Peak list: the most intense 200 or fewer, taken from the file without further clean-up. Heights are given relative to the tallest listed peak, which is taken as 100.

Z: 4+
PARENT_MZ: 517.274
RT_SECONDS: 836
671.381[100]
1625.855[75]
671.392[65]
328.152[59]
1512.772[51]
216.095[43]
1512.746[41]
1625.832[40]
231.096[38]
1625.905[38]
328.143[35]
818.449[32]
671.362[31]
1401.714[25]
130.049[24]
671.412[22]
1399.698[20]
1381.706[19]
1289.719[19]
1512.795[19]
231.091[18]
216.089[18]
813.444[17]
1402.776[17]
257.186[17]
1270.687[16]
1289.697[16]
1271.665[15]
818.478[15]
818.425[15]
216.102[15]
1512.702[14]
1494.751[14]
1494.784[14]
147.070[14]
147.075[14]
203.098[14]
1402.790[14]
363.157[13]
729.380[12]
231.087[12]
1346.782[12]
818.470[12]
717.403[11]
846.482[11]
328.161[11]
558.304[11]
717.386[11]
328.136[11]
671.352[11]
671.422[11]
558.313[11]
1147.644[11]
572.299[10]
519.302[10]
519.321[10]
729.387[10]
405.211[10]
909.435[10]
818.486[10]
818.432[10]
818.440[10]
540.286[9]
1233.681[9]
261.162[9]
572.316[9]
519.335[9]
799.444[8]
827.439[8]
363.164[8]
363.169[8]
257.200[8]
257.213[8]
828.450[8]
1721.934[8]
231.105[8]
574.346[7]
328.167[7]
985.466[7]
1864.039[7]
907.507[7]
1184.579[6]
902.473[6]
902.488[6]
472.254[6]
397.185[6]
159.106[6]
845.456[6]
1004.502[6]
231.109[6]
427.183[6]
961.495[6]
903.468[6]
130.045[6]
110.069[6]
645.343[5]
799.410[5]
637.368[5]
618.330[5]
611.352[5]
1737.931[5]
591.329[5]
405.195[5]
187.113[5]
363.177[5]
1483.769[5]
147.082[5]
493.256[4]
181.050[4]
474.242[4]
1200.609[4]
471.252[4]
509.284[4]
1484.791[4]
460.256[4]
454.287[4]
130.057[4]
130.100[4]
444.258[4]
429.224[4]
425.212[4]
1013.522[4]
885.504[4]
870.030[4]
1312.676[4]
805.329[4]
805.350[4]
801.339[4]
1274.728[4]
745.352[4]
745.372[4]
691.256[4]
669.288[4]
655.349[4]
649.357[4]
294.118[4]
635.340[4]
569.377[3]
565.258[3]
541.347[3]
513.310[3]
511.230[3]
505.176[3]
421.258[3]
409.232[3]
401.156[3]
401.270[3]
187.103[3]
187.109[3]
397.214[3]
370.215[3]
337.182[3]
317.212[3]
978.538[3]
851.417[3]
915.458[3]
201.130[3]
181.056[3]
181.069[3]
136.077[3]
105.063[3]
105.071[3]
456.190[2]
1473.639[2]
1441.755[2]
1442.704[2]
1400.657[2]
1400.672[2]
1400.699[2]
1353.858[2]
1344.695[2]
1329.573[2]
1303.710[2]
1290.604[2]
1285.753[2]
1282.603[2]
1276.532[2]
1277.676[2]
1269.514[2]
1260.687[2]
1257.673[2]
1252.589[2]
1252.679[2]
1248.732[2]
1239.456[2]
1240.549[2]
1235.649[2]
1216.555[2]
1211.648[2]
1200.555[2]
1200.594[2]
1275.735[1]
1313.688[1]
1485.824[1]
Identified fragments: 231.096 is y2 | 328.152 is y3 | 1494.784 is y14 | 1737.931 is y16 | 572.299 is b5 | 1013.522 is b9 | 1399.698 is b13 | 1512.746 is b14 | 1625.832 is b15 | 813.444 is b15^2 | 978.538 is y9-H2O | 909.435 is b8-NH3 | 1381.706 is b13-H2O | 1494.751 is b14-H2O | 1721.934 is b16-NH3 | 1400.699 is b13 M+1
Likeliest peptide: EAKKDEPKSGEEALIIPPD (strong)
Mods: none | Intensity explained: 16% | Backbone bonds with an ion: 8 of 18 | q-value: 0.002 | Protein: Integral membrane protein 2B (ITM2B, Q9Y287) | Organism: Homo sapiens | Order not shown by the fragments: E1-K3, K4-D5, E6-S9, G10-A13, P18-D19

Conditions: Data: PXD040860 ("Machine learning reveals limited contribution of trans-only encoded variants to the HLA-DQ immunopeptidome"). Sample origin: Homo sapiens. Sample details: run type: fraction series; strain: IHW09093; material: HLA-homozygous B lymphoblastoid cells; medium: RPMI with 15% fetal bovine serum and sodium pyruvate; extract: HLA-DQ-bound peptides (SPVL3 antibody affinity eluate); fraction: RP-HPLC fraction 19. The workflow contained no protease digestion step. Measured on TripleTOF 5600.